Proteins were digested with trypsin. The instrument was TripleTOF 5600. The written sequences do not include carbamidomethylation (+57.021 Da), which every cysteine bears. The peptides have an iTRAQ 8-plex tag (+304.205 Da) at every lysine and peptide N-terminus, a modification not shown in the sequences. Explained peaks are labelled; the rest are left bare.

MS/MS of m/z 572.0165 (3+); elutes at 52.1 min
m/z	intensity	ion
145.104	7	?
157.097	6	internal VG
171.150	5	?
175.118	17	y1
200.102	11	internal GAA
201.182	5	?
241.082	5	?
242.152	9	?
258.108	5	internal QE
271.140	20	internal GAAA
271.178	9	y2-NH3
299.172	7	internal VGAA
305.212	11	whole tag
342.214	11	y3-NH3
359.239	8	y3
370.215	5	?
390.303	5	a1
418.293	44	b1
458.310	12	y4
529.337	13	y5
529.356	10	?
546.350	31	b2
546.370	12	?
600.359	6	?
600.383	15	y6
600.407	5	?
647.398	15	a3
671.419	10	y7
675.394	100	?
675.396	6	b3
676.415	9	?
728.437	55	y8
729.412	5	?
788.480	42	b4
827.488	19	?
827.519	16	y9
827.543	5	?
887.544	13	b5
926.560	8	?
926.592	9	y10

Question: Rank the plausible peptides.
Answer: LQEIVVGAAAVAIR [confident]

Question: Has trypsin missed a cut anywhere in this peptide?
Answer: Missed sites: 0.